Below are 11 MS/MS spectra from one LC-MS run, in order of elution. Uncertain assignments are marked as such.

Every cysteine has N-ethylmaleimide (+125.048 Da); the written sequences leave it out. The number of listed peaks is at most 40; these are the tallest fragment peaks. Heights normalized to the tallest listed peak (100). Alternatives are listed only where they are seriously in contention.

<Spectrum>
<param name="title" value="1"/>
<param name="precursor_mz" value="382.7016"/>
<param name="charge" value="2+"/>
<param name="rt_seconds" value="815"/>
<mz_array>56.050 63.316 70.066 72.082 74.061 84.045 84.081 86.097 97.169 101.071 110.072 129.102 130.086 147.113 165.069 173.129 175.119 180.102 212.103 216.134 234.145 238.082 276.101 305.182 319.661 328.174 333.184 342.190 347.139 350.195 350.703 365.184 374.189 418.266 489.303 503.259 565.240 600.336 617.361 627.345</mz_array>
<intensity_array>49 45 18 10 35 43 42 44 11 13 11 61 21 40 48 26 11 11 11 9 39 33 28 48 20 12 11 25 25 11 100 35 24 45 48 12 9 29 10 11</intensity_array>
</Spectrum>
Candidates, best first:
* M[+15.9949]QAIASK	99%
Explained peaks: 350.703 -> p-CH4SO++ | 129.102 -> y1-H2O | 489.303 -> y5 | 305.182 -> y3 | 418.266 -> y4 | 86.097 -> immonium L/I | 84.045 -> immonium Q-NH3 | 84.081 -> immonium K-NH3 | 147.113 -> y1 | 234.145 -> y2 | 600.336 -> y6-NH3 | 276.101 -> b2 | 347.139 -> b3 | 374.189 -> p-NH3++ | 130.086 -> y1-NH3 | 101.071 -> immonium Q | 212.103 -> b2-CH4SO | 617.361 -> y6 | 216.134 -> y2-H2O

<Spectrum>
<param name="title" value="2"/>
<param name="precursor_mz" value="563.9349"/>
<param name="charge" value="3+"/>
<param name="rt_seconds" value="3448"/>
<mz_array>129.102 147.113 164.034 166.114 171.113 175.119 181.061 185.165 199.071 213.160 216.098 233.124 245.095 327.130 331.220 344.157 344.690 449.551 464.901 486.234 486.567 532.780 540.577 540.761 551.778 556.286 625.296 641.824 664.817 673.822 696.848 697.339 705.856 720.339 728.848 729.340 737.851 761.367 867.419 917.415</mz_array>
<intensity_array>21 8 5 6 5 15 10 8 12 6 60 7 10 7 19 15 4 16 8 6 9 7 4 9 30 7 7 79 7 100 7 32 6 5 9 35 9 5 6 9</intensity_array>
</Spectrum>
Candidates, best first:
* SQQPM[+15.9949]PTTDELDRR	99%
Explained peaks: 673.822 -> y11++ | 641.824 -> y11-CH4SO++ | 216.098 -> b2 | 729.340 -> y12-NH3++ | 551.778 -> y9++ | 331.220 -> y2 | 449.551 -> y11+++ | 344.157 -> b3 | 175.119 -> y1 | 199.071 -> b2-NH3 | 245.095 -> int PM[+15.9949] | 728.848 -> y12-H2O++ | 737.851 -> y12++ | 664.817 -> y11-H2O++ | 625.296 -> y10++ | 327.130 -> b3-NH3 | 166.114 -> y2++ | 705.856 -> y12-CH4SO++ | 344.690 -> y5++

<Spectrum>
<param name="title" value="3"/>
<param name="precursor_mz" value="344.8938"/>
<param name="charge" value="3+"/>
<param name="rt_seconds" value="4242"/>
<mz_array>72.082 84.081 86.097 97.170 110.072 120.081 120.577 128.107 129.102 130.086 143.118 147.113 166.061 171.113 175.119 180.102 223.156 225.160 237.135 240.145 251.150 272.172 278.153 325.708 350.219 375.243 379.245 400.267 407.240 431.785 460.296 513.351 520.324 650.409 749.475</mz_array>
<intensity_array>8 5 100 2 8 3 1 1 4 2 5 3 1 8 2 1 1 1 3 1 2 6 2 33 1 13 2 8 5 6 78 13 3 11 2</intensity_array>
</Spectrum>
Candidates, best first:
* IGLVHLKPR	99%
Explained peaks: 86.097 -> immonium L/I | 460.296 -> y8++ | 325.708 -> y5++ | 375.243 -> y6++ | 513.351 -> y4 | 650.409 -> y5 | 110.072 -> immonium H | 72.082 -> immonium V | 400.267 -> y3 | 171.113 -> b2 | 431.785 -> y7++ | 272.172 -> y2 | 143.118 -> a2 | 84.081 -> immonium K-NH3 | 407.240 -> int GLVH | 520.324 -> b5 | 237.135 -> int VH | 379.245 -> int HLK | 749.475 -> y6 | 175.119 -> y1 | 251.150 -> int HL | 350.219 -> int LVH | 223.156 -> int HL-CO

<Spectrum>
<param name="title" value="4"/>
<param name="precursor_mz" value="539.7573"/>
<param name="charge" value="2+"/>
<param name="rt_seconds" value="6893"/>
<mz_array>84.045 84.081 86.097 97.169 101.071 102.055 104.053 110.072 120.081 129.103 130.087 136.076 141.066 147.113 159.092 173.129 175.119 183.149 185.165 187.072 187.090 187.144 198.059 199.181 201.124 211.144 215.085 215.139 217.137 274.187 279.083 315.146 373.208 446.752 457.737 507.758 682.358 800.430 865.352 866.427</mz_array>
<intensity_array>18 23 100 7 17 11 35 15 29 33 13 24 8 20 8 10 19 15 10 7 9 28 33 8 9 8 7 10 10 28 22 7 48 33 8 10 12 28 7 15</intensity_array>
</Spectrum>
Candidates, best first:
* M[+15.9949]MWQIPEK	45%
* MM[+15.9949]WQIPEK	45%
Explained peaks for the leading candidate: 86.097 -> immonium L/I | 373.208 -> y3 | 104.053 -> immonium M | 129.103 -> y1-H2O | 800.430 -> y6 | 84.081 -> immonium K-NH3 | 279.083 -> b2 | 147.113 -> y1 | 84.045 -> immonium E-H2O | 101.071 -> immonium Q | 130.087 -> y1-NH3 | 102.055 -> immonium E | 507.758 -> p-CH4SO++ | 159.092 -> immonium W | 215.085 -> b2-CH4SO

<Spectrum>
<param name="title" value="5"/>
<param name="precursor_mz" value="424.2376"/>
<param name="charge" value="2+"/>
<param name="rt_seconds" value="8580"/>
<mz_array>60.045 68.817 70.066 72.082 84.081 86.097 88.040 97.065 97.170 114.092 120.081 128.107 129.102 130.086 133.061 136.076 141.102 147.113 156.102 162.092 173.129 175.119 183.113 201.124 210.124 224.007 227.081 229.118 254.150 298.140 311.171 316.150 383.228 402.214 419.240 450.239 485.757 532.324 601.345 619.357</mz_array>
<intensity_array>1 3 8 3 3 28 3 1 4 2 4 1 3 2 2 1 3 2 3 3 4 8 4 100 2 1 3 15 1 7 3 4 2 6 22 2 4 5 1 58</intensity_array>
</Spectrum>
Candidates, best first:
* DISLPFR	95%
Explained peaks: 201.124 -> a2 | 619.357 -> y5 | 86.097 -> immonium L/I | 419.240 -> y3 | 229.118 -> b2 | 175.119 -> y1 | 70.066 -> immonium P | 298.140 -> b3-H2O | 402.214 -> y3-NH3 | 532.324 -> y4 | 120.081 -> immonium F | 316.150 -> b3 | 88.040 -> a1 | 601.345 -> y5-H2O | 60.045 -> immonium S

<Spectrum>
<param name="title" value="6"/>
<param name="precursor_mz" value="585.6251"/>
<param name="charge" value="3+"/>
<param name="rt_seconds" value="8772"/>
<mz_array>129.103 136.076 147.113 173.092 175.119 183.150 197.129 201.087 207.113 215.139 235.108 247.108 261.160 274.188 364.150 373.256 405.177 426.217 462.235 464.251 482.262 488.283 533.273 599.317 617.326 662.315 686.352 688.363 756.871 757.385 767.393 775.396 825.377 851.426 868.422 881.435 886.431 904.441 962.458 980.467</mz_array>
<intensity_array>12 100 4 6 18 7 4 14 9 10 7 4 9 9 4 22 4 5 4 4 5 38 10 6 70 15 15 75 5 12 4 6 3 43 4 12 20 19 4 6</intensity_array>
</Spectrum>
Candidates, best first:
* ELKEGFAEYAEDVVR	99%
Explained peaks: 136.076 -> immonium Y | 688.363 -> y6 | 617.326 -> y5 | 851.426 -> y7 | 488.283 -> y4 | 373.256 -> y3 | 886.431 -> b8-H2O | 904.441 -> b8 | 175.119 -> y1 | 686.352 -> b6-H2O | 201.087 -> int AE | 757.385 -> b7-H2O | 215.139 -> a2 | 207.113 -> int YA-CO | 274.188 -> y2 | 235.108 -> int YA | 173.092 -> int AE-CO | 980.467 -> y8 | 599.317 -> y5-H2O | 775.396 -> b7 | 482.262 -> b4-H2O | 426.217 -> y7++ | 756.871 -> y13++ | 364.150 -> int AEY | 462.235 -> int KEGF | 962.458 -> y8-H2O | 405.177 -> int EGFA

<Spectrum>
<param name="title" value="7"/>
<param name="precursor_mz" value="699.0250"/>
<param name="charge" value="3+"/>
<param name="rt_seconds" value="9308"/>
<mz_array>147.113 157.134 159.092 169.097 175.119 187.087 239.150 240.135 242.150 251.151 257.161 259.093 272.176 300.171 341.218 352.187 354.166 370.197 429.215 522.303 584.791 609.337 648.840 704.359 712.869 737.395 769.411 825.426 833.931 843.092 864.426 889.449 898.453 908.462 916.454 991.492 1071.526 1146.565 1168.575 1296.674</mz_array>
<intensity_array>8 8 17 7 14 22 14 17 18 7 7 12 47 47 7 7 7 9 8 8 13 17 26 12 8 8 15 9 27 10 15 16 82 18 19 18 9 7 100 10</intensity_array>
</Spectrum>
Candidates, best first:
* LWEELQKPYGNQSSFLR	99%
Explained peaks: 1168.575 -> y10 | 898.453 -> y15++ | 272.176 -> a2 | 300.171 -> b2 | 833.931 -> y14++ | 648.840 -> y11++ | 991.492 -> y16++ | 242.150 -> int LQ | 908.462 -> y8 | 609.337 -> y5 | 159.092 -> immonium W | 889.449 -> y15-H2O++ | 769.411 -> y13++ | 175.119 -> y1 | 584.791 -> y10++ | 259.093 -> int EE | 704.359 -> y12-NH3++ | 1296.674 -> y11 | 1071.526 -> y9 | 825.426 -> y14-NH3++ | 712.869 -> y12++ | 737.395 -> y6 | 429.215 -> b3 | 522.303 -> y4 | 257.161 -> int QK

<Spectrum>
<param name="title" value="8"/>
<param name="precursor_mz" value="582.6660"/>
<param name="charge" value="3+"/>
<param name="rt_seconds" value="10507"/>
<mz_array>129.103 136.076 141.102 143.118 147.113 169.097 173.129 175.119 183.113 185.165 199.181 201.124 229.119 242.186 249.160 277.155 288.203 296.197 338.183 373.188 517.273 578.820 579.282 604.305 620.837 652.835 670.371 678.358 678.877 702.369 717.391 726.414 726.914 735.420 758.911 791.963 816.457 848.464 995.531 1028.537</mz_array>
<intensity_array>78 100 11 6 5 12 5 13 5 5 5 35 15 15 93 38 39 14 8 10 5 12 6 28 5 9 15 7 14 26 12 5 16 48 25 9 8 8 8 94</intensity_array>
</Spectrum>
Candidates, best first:
* YLLSLKPDVLSNDLR	99%
Explained peaks: 136.076 -> immonium Y | 1028.537 -> y9 | 249.160 -> a2 | 735.420 -> y13++ | 288.203 -> y2 | 277.155 -> b2 | 201.124 -> int LS | 604.305 -> y5 | 726.914 -> y13-NH3++ | 242.186 -> int LK | 229.119 -> int DL | 670.371 -> y12-NH3++ | 678.877 -> y12++ | 175.119 -> y1 | 578.820 -> y10++ | 717.391 -> y6 | 791.963 -> y14++ | 816.457 -> y7 | 173.129 -> int LS-CO | 517.273 -> y4 | 726.414 -> y13-H2O++ | 183.113 -> int LS-H2O

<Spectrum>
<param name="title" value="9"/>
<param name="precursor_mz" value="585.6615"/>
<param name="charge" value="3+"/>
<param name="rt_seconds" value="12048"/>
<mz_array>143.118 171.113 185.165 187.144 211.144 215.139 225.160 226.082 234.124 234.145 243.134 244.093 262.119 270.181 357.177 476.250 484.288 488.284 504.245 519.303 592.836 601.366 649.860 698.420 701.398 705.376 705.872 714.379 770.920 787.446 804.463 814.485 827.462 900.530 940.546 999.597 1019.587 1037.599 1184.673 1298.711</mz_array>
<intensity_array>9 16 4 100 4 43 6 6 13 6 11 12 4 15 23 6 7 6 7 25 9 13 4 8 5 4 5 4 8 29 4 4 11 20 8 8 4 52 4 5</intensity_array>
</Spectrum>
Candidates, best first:
* TLLENFPLELTHLSK	99%
Explained peaks: 187.144 -> a2 | 1037.599 -> y9 | 215.139 -> b2 | 519.303 -> y9++ | 357.177 -> int LEN | 234.124 -> int NF-CO | 244.093 -> int EN | 243.134 -> int LE | 827.462 -> y7 | 592.836 -> y10++ | 940.546 -> y8 | 770.920 -> y13++ | 698.420 -> y6 | 484.288 -> y4 | 504.245 -> int LENF | 226.082 -> int EN-H2O | 234.145 -> y2 | 705.872 -> y12-NH3++ | 1298.711 -> y11 | 262.119 -> int NF | 714.379 -> y12++ | 705.376 -> y12-H2O++ | 211.144 -> int PL | 1184.673 -> y10 | 1019.587 -> y9-H2O | 649.860 -> y11++

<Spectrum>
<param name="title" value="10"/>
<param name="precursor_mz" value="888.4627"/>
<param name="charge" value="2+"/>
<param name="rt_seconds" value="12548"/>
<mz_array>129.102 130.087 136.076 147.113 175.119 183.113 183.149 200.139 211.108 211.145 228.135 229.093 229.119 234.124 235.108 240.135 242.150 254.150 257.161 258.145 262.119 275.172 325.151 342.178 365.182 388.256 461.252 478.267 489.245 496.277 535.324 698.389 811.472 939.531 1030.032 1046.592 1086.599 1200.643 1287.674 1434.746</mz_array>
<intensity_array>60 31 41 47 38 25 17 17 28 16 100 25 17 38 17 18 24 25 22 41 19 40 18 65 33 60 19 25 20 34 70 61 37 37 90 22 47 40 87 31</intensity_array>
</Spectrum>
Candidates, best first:
* LNNFSNFQLYFLQK	99%
Explained peaks: 228.135 -> b2 | 1287.674 -> y10 | 535.324 -> y4 | 342.178 -> b3 | 698.389 -> y5 | 388.256 -> y3 | 129.102 -> y1-H2O | 1086.599 -> y8 | 147.113 -> y1 | 258.145 -> y2-NH3 | 136.076 -> immonium Y | 1200.643 -> y9 | 275.172 -> y2 | 234.124 -> int NF-CO | 939.531 -> y7 | 811.472 -> y6 | 1434.746 -> y11 | 130.087 -> y1-NH3 | 211.108 -> b2-NH3 | 229.093 -> int NN | 242.150 -> int QL | 257.161 -> y2-H2O | 489.245 -> b4 | 262.119 -> int NF | 461.252 -> a4 | 325.151 -> b3-NH3 | 235.108 -> int FS | 200.139 -> a2

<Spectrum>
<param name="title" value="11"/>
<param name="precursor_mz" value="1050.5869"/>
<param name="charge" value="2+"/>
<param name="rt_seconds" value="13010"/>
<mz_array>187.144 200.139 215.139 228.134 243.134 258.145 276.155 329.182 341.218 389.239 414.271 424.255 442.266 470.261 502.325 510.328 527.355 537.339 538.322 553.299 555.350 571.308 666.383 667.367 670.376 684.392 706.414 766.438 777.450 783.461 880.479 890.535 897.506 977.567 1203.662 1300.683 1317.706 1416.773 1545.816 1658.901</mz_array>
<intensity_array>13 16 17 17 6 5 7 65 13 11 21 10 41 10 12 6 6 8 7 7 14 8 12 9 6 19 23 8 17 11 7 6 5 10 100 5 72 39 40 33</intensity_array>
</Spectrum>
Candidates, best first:
* TLNILEVNPESLAGFLLEK	99%
Explained peaks: 1203.662 -> y11 | 1317.706 -> y12 | 329.182 -> b3 | 442.266 -> b4 | 1545.816 -> y14 | 1416.773 -> y13 | 1658.901 -> y15 | 706.414 -> y6 | 414.271 -> a4 | 684.392 -> b6 | 777.450 -> y7 | 215.139 -> b2 | 228.134 -> int LN | 200.139 -> int LN-CO | 555.350 -> b5 | 341.218 -> int LNI | 187.144 -> a2 | 666.383 -> b6-H2O | 502.325 -> y4 | 389.239 -> y3 | 783.461 -> b7 | 977.567 -> y9 | 470.261 -> int NILE | 424.255 -> b4-H2O | 667.367 -> b6-NH3 | 537.339 -> b5-H2O | 766.438 -> b7-NH3 | 880.479 -> b8-NH3 | 538.322 -> b5-NH3 | 276.155 -> y2 | 527.355 -> a5 | 890.535 -> y8 | 243.134 -> int LE | 897.506 -> b8 | 258.145 -> y2-H2O | 1300.683 -> y12-NH3

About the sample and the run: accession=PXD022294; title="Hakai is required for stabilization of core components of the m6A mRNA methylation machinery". organism=Drosophila melanogaster. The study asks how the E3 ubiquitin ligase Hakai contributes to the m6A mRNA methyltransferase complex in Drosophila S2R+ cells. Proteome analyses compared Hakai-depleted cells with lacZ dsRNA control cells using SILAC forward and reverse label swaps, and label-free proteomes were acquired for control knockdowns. The sample: strain: S2R+; material: cells; genotype: control knockdown (lacZ dsRNA). Protein cleavage by trypsin. Instrument: Q Exactive Plus; fragmentation: HCD.